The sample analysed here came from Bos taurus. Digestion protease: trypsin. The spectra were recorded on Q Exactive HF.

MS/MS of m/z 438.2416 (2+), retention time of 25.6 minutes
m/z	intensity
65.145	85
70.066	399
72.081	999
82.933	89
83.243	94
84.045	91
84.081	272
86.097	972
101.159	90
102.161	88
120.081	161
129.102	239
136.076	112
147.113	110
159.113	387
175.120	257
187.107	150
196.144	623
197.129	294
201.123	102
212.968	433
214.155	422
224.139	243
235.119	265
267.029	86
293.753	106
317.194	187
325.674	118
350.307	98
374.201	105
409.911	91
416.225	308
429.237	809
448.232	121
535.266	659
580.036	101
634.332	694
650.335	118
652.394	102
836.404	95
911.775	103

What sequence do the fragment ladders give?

The precursor ion at m/z 438.2416 carries charge 2+, so its neutral mass is 874.469 Da.

y-ion series, C-terminus onward, starting at 19.018 (water plus a proton):
y1 175.120: +156.102 = R
y3 317.194: +142.074 = perhaps A + A
y4 448.232: +131.038 = M
y5 535.266: +87.034 = S
y6 634.332: +99.066 = V
Difference between MH+ and the last y ion: 241.14 = a gap that may be L/I + Q (this step gives no order)

Combined: <gap 241.14>VSM<gap 142.074>R. These steps give only the mass of each gap.

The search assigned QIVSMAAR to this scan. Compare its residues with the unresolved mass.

241.14 Da is QI, whose residues add up to 241.143.
142.074 Da is AA, whose residues add up to 142.074.
Whole peptide: calculated 874.469 Da, measured 874.469.

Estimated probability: 99%
Identified fragments: immonium V 72.081; immonium Q-17 84.045; immonium L/I 86.097; internal VS-28 159.113; y1 175.120; internal VS 187.107; a2 214.155; b2-18 224.139; y3 317.194; prec-18^2 429.237; y4 448.232; y5 535.266; y6 634.332